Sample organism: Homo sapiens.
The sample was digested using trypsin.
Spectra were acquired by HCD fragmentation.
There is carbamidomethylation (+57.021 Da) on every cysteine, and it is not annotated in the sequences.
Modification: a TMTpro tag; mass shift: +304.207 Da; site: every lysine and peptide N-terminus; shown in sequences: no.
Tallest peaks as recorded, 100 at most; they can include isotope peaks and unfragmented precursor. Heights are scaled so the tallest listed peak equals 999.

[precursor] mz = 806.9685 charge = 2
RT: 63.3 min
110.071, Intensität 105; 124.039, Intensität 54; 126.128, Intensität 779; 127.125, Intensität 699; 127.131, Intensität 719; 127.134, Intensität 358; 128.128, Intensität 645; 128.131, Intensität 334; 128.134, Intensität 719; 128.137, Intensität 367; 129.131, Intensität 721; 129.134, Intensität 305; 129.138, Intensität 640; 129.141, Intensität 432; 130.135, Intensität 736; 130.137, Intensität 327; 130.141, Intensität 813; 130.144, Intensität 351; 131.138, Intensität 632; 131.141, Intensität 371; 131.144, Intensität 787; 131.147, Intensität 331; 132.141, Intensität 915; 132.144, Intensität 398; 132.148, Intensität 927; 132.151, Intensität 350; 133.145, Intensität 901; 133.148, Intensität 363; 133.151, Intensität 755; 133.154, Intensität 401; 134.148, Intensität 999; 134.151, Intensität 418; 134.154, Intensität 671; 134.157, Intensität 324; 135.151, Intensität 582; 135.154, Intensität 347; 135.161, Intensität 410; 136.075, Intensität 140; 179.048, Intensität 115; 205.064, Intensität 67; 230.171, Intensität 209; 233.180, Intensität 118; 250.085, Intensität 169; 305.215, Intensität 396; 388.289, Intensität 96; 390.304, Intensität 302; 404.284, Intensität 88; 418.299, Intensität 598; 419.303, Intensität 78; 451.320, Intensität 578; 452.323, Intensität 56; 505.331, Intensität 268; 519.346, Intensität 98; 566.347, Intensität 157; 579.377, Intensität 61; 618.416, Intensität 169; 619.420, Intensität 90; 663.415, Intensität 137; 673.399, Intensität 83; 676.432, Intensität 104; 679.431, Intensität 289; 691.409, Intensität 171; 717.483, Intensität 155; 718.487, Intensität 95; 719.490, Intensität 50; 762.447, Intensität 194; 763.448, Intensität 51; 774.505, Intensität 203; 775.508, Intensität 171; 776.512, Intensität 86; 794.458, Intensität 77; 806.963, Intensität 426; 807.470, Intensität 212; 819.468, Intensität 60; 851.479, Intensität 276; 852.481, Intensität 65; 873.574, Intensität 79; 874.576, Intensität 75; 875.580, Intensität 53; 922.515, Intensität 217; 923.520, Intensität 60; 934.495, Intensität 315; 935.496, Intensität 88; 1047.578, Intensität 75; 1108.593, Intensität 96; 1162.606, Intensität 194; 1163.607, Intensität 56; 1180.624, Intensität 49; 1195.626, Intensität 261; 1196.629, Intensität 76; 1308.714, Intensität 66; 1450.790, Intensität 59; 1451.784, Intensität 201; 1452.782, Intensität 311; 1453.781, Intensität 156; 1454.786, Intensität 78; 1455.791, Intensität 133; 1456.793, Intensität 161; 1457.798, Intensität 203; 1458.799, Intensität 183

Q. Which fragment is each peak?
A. y1 = 451.32; y2 = 566.35; y3 = 679.43; y4 = 794.46; y5 = 851.48; y6 = 922.52; y7 = 1108.59; y8 = 1195.63; b1 = 418.30; b2 = 505.33; b3 = 691.41; b4 = 762.45; b5 = 819.47; b6 = 934.50; b7 = 1047.58; b8 = 1162.61; b3-H2O = 673.40; a1 = 390.30; a3 = 663.42; precursor²⁺ = 806.96; tag ion = 305.22; reporter ion = 126.13; reporter ion = 127.13; reporter ion = 127.13; reporter ion = 127.13; reporter ion = 128.13; reporter ion = 128.13; reporter ion = 128.13; reporter ion = 128.14; reporter ion = 129.13; reporter ion = 129.13; reporter ion = 129.14; reporter ion = 129.14; reporter ion = 130.14; reporter ion = 130.14; reporter ion = 130.14; reporter ion = 130.14; reporter ion = 131.14; reporter ion = 131.14; reporter ion = 131.14; reporter ion = 131.15; reporter ion = 132.14; reporter ion = 132.14; reporter ion = 132.15; reporter ion = 132.15; reporter ion = 133.15; reporter ion = 133.15; reporter ion = 133.15; reporter ion = 133.15; reporter ion = 134.15; reporter ion = 134.15; reporter ion = 134.15; reporter ion = 134.16; reporter ion = 135.15; reporter ion = 135.15; reporter ion = 135.16; b1 M+1 = 419.30; y1 M+1 = 452.32; b4 M+1 = 763.45; precursor²⁺ M+1 = 807.47; y5 M+1 = 852.48; y6 M+1 = 923.52; b6 M+1 = 935.50; b8 M+1 = 1163.61; y8 M+1 = 1196.63

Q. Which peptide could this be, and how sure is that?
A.
1. ISWAGDLDK - very likely

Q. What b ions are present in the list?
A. b1, b2, b3, b4, b5, b6, b7 and b8.

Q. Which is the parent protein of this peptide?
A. Myelin protein zero-like protein 1 (MPZL1, O95297), residues 107 to 115.

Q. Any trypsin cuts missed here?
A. The peptide contains none.

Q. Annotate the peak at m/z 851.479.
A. The peak at m/z 851.479 belongs to y5, i.e. the last 5 residues (GDLDK), charge 1+.